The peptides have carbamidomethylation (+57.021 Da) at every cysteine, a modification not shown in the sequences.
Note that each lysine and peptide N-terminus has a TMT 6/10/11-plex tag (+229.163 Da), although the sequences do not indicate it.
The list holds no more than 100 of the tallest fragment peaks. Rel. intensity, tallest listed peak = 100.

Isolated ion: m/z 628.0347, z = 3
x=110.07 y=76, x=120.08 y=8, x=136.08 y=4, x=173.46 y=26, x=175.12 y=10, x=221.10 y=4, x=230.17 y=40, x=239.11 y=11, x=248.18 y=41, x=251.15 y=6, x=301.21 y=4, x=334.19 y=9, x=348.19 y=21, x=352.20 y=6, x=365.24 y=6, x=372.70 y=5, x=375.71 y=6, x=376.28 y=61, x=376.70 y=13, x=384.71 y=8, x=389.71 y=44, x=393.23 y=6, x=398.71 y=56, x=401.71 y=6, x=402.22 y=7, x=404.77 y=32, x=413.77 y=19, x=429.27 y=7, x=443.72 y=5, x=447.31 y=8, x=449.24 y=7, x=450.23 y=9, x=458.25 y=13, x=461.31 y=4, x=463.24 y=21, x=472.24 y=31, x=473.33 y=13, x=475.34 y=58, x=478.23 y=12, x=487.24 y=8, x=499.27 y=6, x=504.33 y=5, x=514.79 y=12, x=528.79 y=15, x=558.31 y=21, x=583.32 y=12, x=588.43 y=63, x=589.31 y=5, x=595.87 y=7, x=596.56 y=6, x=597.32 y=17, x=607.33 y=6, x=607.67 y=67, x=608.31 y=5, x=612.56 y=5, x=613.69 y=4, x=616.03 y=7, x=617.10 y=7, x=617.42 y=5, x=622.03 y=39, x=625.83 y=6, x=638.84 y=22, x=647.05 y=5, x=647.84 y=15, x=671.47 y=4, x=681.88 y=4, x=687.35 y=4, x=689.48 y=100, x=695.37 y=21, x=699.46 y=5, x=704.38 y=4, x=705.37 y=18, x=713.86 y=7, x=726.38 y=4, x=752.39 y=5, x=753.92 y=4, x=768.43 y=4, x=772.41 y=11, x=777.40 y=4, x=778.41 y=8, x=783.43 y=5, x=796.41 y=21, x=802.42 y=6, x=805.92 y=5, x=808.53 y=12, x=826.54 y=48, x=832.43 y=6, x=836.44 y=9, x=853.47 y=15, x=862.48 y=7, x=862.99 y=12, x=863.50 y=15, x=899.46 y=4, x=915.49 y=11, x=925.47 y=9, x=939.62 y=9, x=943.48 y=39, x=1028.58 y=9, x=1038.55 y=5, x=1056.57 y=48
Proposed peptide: AQEHTFIHTIVK
Confidence: 99%
Alternatives: none
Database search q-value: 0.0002
Organism: Homo sapiens
Observed mass: 1881.082 Da
Order not fixed by the main ion series: none
Peak identities:
m/z 689.48: y4
m/z 110.07: imm H
m/z 588.43: y3
m/z 376.28: y1
m/z 475.34: y2
m/z 398.71: b5++
m/z 1056.57: b7
m/z 826.54: y5
m/z 389.71: b5-H2O++
m/z 230.17: whole tag
m/z 622.03: p-H2O+++
m/z 943.48: b6
m/z 404.77: y5-H2O++
m/z 472.24: b6++
m/z 638.84: b9-H2O++
m/z 463.24: b6-H2O++
m/z 348.19: b4++
m/z 695.37: b4
m/z 558.31: b3
m/z 796.41: b5
m/z 413.77: y5++
m/z 597.32: b8++
m/z 647.84: b9++
m/z 528.79: b7++
m/z 808.53: y5-H2O
m/z 239.11: internal HT
m/z 915.49: a6
m/z 925.47: b6-H2O
m/z 334.19: internal IHT-H2O
m/z 939.62: y6
m/z 120.08: imm F
m/z 778.41: b5-H2O
m/z 429.27: b2
m/z 251.15: internal IH
m/z 499.27: internal HTFI
m/z 352.20: internal IHT
m/z 1038.55: b7-H2O
m/z 704.38: b10++
m/z 671.47: y4-H2O
m/z 221.10: internal HT-H2O
m/z 753.92: b11++
m/z 301.21: b1
m/z 461.31: y6-H2O++

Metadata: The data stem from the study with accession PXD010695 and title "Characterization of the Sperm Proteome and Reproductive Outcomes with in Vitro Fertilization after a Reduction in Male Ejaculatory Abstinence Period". The sample material stems from Homo sapiens. Experimental condition: material: sperm from semen; clinical group: normal. Proteins were digested with trypsin. Data were collected with HCD fragmentation on Orbitrap Fusion.